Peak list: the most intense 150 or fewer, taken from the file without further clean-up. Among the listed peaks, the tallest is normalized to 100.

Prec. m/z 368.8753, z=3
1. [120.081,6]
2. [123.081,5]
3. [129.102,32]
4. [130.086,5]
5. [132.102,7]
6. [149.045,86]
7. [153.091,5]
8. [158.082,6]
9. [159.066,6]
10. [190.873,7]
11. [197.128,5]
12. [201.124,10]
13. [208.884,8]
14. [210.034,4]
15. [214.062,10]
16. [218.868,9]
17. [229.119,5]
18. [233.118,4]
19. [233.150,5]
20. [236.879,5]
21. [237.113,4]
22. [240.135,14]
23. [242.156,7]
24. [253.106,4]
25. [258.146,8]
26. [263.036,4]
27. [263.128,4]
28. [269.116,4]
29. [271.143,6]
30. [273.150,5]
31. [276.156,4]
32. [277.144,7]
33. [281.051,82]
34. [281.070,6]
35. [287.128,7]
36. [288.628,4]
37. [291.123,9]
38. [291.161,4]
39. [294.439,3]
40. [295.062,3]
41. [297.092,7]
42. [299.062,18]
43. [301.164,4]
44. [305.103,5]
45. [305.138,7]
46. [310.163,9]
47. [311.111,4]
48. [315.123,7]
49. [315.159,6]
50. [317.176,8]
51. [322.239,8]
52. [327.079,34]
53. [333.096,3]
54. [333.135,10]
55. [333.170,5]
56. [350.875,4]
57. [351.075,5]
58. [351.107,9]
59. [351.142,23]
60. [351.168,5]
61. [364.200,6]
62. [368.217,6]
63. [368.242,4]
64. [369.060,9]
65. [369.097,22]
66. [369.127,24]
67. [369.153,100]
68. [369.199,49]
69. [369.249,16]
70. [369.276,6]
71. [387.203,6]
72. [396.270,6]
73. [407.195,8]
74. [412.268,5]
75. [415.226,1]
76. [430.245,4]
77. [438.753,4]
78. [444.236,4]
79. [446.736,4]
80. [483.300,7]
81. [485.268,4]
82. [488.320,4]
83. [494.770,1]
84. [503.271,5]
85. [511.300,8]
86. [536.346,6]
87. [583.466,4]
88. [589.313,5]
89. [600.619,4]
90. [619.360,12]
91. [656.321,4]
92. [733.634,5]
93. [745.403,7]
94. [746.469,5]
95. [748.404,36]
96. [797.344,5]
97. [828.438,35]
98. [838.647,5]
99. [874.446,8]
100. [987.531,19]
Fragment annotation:
- y1 +L, 132.10
- y2 +T, 233.15
- y4 +RV, 488.32
- y5 +M, 619.36
- y6 +E, 748.40
- y7++ +K, 438.75
- y8++ +E, 503.27
- b2 +VE, 229.12
- b6++, 387.20
- y7-NH3++, 430.25
- y8-H2O, 987.53
- a2, 201.12
First choice: VEKEMRVTL (0.90)
PTMs: none | Calculated monoisotopic mass: 1103.6009 Da | Precursor mass error: +2.9 ppm | Explained intensity: 11% | Bond coverage: 8 of 8 | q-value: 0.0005 | Residues whose order the peaks leave open: none

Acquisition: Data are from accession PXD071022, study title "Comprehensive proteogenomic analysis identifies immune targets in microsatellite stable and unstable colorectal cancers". The sample analysed here came from Homo sapiens. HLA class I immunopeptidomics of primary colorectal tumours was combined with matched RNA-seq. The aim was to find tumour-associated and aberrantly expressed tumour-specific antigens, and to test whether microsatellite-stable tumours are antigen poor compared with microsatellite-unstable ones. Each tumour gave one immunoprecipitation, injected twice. Conditions of this sample: material: primary tumor tissue (colon); clinical group: colorectal adenocarcinoma; extract: HLA class I peptides (W6/32 immunoprecipitation). Digestion protocol: none (no protease). MS instrument: Orbitrap Ascend.